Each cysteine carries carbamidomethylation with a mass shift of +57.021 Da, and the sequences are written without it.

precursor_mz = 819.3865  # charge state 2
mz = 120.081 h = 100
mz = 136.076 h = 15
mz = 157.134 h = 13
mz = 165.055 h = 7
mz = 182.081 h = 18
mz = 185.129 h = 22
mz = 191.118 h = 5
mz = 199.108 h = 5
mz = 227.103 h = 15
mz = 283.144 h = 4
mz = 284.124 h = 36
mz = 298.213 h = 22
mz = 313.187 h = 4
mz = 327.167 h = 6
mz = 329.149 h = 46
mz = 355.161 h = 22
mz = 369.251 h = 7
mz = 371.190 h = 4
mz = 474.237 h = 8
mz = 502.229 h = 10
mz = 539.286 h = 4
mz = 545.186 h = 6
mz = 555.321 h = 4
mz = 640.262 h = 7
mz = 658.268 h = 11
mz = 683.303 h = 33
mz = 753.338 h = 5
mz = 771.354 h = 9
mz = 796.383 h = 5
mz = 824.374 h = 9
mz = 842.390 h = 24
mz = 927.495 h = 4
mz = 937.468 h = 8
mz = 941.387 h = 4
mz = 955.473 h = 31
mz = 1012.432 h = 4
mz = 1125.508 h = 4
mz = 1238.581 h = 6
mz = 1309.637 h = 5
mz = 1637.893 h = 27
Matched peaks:
  120.08 immonium F
  329.15 y2
  284.12 int(PEG)
  683.30 y6
  955.47 b10
  842.39 b9
  298.21 b3
  355.16 int(PEGA)
  185.13 b2
  182.08 y1
  136.08 immonium Y
  227.10 int(PE)
  157.13 a2
  502.23 int(PEGAF)
  824.37 b9-H2O
  937.47 b10-H2O
  369.25 b4
  1238.58 b13
  199.11 int(PE-CO)
  1309.64 b14
  796.38 y7
First choice: AILAGEGDDLPEGAFY [99%]
PTMs: none
Molecular formula: C74H108N16O26
Calculated monoisotopic mass: 1636.7621 Da
Precursor mass error: -2.2 ppm
Matched intensity: 78%
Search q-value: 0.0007
Organism: Sordaria macrospora

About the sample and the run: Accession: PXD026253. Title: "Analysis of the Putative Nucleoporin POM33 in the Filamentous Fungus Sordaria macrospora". Organism(s): Sordaria macrospora. Recorded for this sample: material: mycelium; medium: biomalt maize medium (BMM), liquid; time: 3 days growth; extract: anti-TagRFP-T pulldown, in-gel tryptic digest. The proteins were cleaved with trypsin. Run on Q Exactive HF. Peaks come from MaxQuant's processed lists, in which most multiply charged fragments are given as 1+.